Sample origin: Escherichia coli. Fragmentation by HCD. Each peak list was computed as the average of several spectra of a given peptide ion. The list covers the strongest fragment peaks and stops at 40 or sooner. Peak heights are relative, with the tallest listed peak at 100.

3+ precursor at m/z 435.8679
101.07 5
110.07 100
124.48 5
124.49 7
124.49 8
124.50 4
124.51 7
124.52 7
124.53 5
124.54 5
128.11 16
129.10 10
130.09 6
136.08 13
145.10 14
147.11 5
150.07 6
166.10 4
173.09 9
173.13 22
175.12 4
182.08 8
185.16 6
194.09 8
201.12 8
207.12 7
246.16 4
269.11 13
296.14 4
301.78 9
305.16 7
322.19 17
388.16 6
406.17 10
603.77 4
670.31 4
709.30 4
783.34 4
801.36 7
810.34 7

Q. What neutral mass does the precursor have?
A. Mass (neutral) 1304.582 Da, computed as (m/z − 1.00728) × 3.

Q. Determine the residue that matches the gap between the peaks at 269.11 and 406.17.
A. Gap of 137.06 observed, consistent with residue mass 137.06 for histidine (H).

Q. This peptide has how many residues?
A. It contains 12 residues.

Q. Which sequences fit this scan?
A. VTASHTTAMHSY
Posterior probability: 0.99
Lower-ranked matches: none

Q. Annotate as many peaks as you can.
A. [(182.08, "y(1)"), (269.11, "y(2)"), (406.17, "y(3)"), (709.30, "y(6)"), (810.34, "y(7)"), (603.77, "y(11)++"), (201.12, "b(2)"), (388.16, "y(3)-H2O"), (173.13, "a(2)"), (145.10, "internal TA-CO"), (173.09, "internal TA"), (296.14, "internal ASH"), (110.07, "H immonium"), (136.08, "Y immonium")]

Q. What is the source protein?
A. Cytosine deaminase (codA, P25524), residues 243 to 254.

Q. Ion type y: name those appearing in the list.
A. y1, y2, y3, y6, y7 and y11.